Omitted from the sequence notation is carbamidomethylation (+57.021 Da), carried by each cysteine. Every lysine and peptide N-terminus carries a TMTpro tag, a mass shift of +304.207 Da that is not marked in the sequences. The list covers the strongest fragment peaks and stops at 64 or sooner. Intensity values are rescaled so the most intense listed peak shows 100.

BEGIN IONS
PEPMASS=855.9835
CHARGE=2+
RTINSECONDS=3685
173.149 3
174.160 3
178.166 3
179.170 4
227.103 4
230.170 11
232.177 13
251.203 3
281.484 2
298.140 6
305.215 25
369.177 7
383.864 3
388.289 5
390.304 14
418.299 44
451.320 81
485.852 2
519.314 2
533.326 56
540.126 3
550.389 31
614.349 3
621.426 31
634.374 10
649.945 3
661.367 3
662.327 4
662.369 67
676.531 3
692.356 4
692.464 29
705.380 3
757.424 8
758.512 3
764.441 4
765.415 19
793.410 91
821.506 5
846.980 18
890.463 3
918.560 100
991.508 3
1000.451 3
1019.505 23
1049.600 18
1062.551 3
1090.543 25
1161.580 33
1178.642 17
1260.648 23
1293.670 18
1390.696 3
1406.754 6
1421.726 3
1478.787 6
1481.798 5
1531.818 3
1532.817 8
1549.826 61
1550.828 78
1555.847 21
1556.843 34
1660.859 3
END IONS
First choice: IDEMPEAAVK - secure
PTMs: only the fixed ones
Molecular formula: C63[13C]14H129N13[15N]4O23S
Precursor error: +0.3 ppm
Intensity explained: 71%
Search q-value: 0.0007
Precursor neutral mass: 1709.952 Da
Residues whose order the peaks leave open: none
Peak labels: y1+ (451.320); y2+ (550.389); y3+ (621.426); y4+ (692.464); y5+ (821.506); y6+ (918.560); y7+ (1049.600); y8+ (1178.642); y9+ (1293.670); b1+ (418.299); b2+ (533.326); b3+ (662.369); b4+ (793.410); b5+ (890.463); b6+ (1019.505); b7+ (1090.543); b8+ (1161.580); b9+ (1260.648); a1+ (390.304); a3+ (634.374); a4+ (765.415); a6+ (991.508); a7+ (1062.551); precursor-H2O++ (846.980); int(PE) (227.103); int(PEA) (298.140); int(PEAA) (369.177); intact tag (305.215)

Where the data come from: Sample from Mus musculus. Sample details: strain: 3T3-L1; material: preadipocytes; method: TMTpro labelling, no fractionation. The protease used was trypsin. Fragmentation method: HCD.